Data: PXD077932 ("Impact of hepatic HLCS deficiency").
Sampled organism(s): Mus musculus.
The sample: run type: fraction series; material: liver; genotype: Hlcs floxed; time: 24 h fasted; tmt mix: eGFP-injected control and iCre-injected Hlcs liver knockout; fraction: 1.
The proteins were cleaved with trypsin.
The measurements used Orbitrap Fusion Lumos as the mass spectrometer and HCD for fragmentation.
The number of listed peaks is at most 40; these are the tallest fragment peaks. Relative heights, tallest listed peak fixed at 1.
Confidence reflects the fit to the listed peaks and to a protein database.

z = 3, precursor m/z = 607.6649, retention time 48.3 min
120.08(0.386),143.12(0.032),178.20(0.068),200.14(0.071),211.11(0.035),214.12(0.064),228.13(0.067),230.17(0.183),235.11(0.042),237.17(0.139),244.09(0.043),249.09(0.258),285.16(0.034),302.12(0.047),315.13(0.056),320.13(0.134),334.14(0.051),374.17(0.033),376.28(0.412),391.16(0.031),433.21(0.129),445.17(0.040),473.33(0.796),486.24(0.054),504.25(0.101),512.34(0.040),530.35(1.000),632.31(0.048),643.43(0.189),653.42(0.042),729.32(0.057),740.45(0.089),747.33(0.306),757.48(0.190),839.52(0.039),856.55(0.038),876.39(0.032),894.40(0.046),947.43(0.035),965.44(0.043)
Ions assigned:
mz,ion
530.35,y3
473.33,y2
376.28,y1
120.08,Imm-F
747.33,b7
249.09,b2
757.48,y5
643.43,y4
230.17,cleaved tag
237.17,y2^2
320.13,b3
433.21,b4
504.25,b5
740.45,y5-17
200.14,internal NL-28
228.13,internal NL
214.12,internal VN
729.32,b7-18
315.13,internal AQD
486.24,b5-18
334.14,internal DFA
632.31,b6
302.12,b3-18
894.40,b8
965.44,b9
244.09,internal QD
512.34,y3-18
839.52,y6-17
856.55,y6
947.43,b9-18
285.16,internal AVN
876.39,b8-18
391.16,internal QDF
Peptide candidates:
* M(+15.99)TALAQDFAVNLGPK(+229.16) 99%
PTMs: oxidation on M1 and a TMT 6/10/11-plex tag on K15
Formula: C78[13C]4H134N19[15N]O24S
Theoretical neutral mass: 1819.9705 Da
Precursor error: +1.3 ppm
Share of listed intensity explained: 95%
Cleavages seen: 13 of 14
Protein: Carnitine O-palmitoyltransferase 1, liver isoform (Cpt1a, P97742)
Residues: 202-216